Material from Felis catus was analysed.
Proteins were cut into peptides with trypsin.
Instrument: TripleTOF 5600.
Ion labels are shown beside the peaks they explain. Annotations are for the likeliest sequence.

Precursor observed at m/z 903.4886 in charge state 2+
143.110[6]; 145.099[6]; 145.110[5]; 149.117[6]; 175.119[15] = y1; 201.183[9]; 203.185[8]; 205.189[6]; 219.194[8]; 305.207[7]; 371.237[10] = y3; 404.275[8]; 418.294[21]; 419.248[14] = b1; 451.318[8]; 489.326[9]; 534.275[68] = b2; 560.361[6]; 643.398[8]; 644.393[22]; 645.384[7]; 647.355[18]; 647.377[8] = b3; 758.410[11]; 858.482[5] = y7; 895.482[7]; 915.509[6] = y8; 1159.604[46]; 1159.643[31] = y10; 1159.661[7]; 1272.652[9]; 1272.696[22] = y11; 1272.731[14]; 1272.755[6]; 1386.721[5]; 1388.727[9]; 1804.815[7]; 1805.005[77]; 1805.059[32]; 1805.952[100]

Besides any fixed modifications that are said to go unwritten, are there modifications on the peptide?
Yes. Present: an iTRAQ 8-plex tag on the N-terminus.

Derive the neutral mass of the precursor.
Taking the proton mass 1.00728 off the m/z and then multiplying by 2 gives 1804.963 Da.

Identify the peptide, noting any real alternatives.
[iTRAQ8plex]-NDLPFGPYQVPVR
Match probability: 0.99

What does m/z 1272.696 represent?
It is y11 at m/z 1272.696: the last 11 residues (LPFGPYQVPVR), charge 1+.

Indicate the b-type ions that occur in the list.
b1, b2 and b3.